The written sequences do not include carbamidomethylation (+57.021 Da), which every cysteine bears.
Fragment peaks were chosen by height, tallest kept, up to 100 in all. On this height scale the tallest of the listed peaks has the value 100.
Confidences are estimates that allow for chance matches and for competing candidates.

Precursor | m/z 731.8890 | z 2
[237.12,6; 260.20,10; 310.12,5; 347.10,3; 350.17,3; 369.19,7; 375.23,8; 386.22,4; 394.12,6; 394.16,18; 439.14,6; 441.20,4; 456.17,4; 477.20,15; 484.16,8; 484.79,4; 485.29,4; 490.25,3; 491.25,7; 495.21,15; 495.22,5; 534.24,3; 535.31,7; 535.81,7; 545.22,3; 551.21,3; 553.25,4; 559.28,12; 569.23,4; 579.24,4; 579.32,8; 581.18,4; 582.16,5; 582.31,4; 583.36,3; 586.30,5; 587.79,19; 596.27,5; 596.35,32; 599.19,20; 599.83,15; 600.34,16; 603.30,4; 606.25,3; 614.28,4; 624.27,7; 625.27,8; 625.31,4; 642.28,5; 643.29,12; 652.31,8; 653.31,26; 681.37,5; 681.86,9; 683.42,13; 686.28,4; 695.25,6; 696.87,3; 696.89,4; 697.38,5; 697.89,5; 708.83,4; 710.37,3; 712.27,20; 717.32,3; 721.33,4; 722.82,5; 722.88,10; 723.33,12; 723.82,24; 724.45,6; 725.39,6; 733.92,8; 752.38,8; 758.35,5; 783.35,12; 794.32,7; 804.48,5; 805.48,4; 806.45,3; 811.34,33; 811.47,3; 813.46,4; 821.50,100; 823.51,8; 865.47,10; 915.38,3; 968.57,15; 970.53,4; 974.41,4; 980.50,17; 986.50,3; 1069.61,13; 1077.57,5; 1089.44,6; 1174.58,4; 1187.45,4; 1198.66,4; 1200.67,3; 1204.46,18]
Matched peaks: y7 (821.50), y5 (596.35), b3 (394.16), y10++ (599.83), y8 (968.57), b4-H2O (477.20), b4 (495.21), y9 (1069.61), precursor-H2O++ (722.88), y5-NH3 (579.32), y9++ (535.31), b5-H2O (624.27), y3-NH3 (369.19), a2 (237.12), y6 (724.45), b5 (642.28), y7-NH3 (804.48), b9 (1077.57), y11++ (681.37), y8++ M+1 (485.29), y3 (386.22), a5 (614.28), y10 (1198.66), b6-H2O (721.33), y8++ (484.79)
Plausible peptides:
1. TYETFPKPLPNR	almost certain, 99%
Modified residues: none
Calculated monoisotopic mass: 1461.7616 Da
Explained intensity: 36%
Bonds covered: 8 of 11
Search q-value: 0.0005
Precursor neutral mass: 1461.763 Da
Order not fixed by the main ion series: P8-L9, P10-R12

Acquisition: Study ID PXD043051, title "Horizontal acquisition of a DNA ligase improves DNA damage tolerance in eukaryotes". Sample from Adineta vaga. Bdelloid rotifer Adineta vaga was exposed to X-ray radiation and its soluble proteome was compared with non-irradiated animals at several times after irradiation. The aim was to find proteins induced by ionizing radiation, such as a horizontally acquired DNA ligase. Sample conditions: material: whole animal soluble protein extract. The proteins were cleaved with trypsin. Tandem mass spectra were obtained on timsTOF Pro.